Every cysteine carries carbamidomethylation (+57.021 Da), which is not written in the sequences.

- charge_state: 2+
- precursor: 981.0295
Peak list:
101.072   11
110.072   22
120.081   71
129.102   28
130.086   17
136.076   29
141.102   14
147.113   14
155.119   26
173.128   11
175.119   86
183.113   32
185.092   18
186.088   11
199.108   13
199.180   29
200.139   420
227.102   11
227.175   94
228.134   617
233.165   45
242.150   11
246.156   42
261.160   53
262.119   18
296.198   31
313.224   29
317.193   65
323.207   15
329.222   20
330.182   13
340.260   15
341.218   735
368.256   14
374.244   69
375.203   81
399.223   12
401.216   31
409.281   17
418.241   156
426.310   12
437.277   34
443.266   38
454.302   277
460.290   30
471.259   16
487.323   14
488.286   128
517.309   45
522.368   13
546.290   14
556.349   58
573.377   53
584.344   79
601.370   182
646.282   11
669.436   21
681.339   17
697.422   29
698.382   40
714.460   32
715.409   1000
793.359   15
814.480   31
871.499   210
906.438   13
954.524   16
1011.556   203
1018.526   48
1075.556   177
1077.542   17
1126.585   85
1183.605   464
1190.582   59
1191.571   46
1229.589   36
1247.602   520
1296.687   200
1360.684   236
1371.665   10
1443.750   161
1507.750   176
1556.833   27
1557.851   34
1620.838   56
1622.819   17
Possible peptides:
1. NIILFLGDGM[Oxidation]GVPTVTAAR: very strong, 99%
PTMs: oxidation on M10 | Calculated monoisotopic mass: 1960.0452 Da | Precursor error: -0.4 ppm | Explained intensity: 88% | Bond coverage: 16 of 18 | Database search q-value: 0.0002 | Species: Danio rerio
Peak annotations: 120.081 (Imm-F); 175.119 (y1); 199.108 (int. PT); 199.180 (int. II-28); 200.139 (a2); 227.175 (int. II); 228.134 (b2); 233.165 (int. LF-28); 246.156 (y2); 261.160 (int. LF); 313.224 (a3); 317.193 (y3); 323.207 (b3-18); 340.260 (int. IIL); 341.218 (b3); 374.244 (int. ILF); 399.223 (int. PTVT); 401.216 (y4-17); 418.241 (y4); 426.310 (a4); 437.277 (b4-17); 454.302 (b4); 517.309 (y5); 573.377 (a5); 584.344 (b5-17); 601.370 (b5); 697.422 (b6-17); 698.382 (y7-17); 714.460 (b6); 715.409 (y7); 814.480 (y8); 871.499 (y9); 1011.556 (y11-64); 1018.526 (y10); 1075.556 (y11); 1126.585 (y12-64); 1183.605 (y13-64); 1190.582 (y12); 1229.589 (y13-18); 1247.602 (y13); 1296.687 (y14-64); 1360.684 (y14); 1443.750 (y15-64); 1507.750 (y15); 1556.833 (y16-64); 1620.838 (y16)

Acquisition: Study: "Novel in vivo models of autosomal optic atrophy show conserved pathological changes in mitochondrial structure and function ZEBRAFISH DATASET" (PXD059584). Source organism: Danio rerio. Experimental condition: material: larval heads. Digestion protease: trypsin. Mass spectrometer used: Q Exactive. Charge deconvolution was applied to those fragments whose charge was readable.